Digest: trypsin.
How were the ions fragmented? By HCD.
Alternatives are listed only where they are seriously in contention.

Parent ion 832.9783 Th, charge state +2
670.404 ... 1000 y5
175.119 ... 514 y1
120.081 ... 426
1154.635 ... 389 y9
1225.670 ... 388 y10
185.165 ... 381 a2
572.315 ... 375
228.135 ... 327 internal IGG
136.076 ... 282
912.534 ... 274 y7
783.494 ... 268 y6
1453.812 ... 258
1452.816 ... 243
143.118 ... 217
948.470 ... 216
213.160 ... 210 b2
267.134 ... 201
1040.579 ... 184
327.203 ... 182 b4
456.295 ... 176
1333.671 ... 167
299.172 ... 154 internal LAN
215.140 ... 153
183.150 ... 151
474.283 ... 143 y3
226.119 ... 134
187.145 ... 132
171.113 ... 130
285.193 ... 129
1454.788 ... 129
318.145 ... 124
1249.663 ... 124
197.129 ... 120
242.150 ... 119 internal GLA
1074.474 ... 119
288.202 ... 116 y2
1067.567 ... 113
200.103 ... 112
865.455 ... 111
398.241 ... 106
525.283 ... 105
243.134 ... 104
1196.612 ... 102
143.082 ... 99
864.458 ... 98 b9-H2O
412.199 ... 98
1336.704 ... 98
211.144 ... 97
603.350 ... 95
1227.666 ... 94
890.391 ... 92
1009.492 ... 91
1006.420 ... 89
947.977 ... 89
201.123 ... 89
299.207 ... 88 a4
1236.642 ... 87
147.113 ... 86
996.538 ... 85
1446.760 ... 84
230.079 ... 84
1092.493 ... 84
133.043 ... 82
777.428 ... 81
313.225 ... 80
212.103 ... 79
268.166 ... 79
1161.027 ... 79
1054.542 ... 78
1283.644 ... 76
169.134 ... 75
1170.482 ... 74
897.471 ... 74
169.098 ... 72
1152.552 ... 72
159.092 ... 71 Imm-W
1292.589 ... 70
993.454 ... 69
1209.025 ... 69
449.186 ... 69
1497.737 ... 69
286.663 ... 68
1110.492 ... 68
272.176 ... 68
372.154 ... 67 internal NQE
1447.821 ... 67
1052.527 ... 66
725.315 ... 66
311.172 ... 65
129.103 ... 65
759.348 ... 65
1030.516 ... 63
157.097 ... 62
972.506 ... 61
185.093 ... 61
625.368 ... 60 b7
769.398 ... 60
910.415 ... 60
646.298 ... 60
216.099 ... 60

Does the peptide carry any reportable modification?
No, none.

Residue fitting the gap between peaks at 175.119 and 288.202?
For a gap of 113.083, the match is leucine or isoleucine (L/I), with residue mass 113.084.

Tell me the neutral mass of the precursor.
1663.942 Da, obtained as 2 × (m/z − 1.00728).

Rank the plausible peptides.
VIGGLANQEIPVWLR (confidence 99%)

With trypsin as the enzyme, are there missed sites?
None present.

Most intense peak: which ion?
Ion: y5. m/z: 670.404. Corresponds to the last 5 residues (PVWLR), charge 1+.

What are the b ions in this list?
b2, b4 and b7.